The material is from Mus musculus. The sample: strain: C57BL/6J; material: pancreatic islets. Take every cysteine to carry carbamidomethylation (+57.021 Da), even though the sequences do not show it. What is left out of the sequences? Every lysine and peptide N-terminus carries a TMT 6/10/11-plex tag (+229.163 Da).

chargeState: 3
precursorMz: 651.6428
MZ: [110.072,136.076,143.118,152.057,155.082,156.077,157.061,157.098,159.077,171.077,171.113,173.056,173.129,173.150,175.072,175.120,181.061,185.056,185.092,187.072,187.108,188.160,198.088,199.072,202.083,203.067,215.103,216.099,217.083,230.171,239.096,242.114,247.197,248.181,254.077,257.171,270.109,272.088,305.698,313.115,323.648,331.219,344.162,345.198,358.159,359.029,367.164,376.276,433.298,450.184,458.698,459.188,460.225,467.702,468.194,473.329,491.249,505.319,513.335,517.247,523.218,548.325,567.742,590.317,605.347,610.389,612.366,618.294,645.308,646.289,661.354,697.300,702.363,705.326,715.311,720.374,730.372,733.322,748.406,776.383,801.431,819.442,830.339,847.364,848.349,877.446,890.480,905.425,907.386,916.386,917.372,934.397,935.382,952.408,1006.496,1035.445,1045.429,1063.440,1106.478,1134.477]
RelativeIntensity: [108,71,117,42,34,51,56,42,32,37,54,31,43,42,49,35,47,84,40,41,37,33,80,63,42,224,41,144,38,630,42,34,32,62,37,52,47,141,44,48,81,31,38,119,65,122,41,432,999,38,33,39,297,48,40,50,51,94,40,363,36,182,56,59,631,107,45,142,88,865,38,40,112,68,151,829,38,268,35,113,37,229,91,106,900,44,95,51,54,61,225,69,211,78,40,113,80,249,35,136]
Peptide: DDGQ(+0.98)SDSQAVDGDGK
Confidence: almost certain
Calculated mass: 1951.9013 Da | Matched intensity: 76% | Order not fixed by the main ion series: none
Fragment matches: 143.118 -> AV-CO internal, 159.077 -> GQ(+0.98)-CO internal, 171.113 -> AV internal, 173.056 -> DG internal, 175.072 -> SD-CO internal, 185.056 -> SD-H2O internal, 187.072 -> GQ(+0.98) internal, 187.108 -> VD-CO internal, 198.088 -> SQ-H2O internal, 199.072 -> Q(+0.98)S-H2O internal, 203.067 -> SD internal, 215.103 -> VD internal, 216.099 -> SQ internal, 217.083 -> Q(+0.98)S internal, 230.171 -> tag ion, 345.198 -> b1, 376.276 -> y1, 433.298 -> y2, 460.225 -> b2, 517.247 -> b3, 548.325 -> y3, 605.347 -> y4, 618.294 -> a4, 645.308 -> y11-H2O 2+, 646.289 -> b4, 702.363 -> y5-H2O, 705.326 -> a5, 715.311 -> b5-H2O, 720.374 -> y5, 733.322 -> b5, 801.431 -> y6-H2O, 819.442 -> y6, 830.339 -> b6-H2O, 848.349 -> b6, 890.480 -> y7, 907.386 -> a7, 917.372 -> b7-H2O, 935.382 -> b7, 1035.445 -> a8, 1045.429 -> b8-H2O, 1063.440 -> b8, 1106.478 -> a9, 1134.477 -> b9